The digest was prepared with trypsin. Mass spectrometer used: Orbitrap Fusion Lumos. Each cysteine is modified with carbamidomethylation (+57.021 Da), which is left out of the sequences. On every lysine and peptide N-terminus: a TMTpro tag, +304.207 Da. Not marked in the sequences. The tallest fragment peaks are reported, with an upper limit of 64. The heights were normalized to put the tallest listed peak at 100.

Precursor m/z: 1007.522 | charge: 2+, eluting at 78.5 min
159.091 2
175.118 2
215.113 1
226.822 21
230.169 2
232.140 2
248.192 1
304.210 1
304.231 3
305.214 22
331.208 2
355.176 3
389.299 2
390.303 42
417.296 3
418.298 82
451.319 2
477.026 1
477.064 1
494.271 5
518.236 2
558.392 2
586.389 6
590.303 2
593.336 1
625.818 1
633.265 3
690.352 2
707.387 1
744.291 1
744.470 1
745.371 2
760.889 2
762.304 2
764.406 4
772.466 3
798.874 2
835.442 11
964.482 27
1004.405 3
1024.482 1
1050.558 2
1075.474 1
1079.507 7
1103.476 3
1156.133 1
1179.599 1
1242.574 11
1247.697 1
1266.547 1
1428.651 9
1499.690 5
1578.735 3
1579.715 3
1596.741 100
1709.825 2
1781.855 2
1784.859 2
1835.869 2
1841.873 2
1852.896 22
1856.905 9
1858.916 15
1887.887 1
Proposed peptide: IPAWYDEAGNVYVGR
Est. probability: 99%
Next best: n/a
Formula: C87[13C]7H137N21[15N]2O26; Calculated mass: 2013.0281 Da; Bond coverage: 14 of 14; Order taken from the database: none
Labelled peaks: [(159.091, "Imm-W"), (175.118, "y1+"), (215.113, "y2-NH3+"), (232.140, "y2+"), (305.214, "cleaved tag"), (331.208, "y3+"), (355.176, "int PAW"), (390.303, "a1+"), (418.298, "b1+"), (494.271, "y4+"), (518.236, "int PAWY"), (558.392, "a3+"), (586.389, "b3+"), (593.336, "y5+"), (633.265, "int PAWYD"), (690.352, "y6-NH3+"), (707.387, "y6+"), (744.470, "a4+"), (762.304, "int PAWYDE"), (764.406, "y7+"), (772.466, "b4+"), (798.874, "y14++"), (835.442, "y8+"), (964.482, "y9+"), (1050.558, "b6+"), (1079.507, "y10+"), (1179.599, "b7+"), (1242.574, "y11+"), (1428.651, "y12+"), (1499.690, "y13+"), (1578.735, "y14-H2O+"), (1579.715, "y14-NH3+"), (1596.741, "y14+")]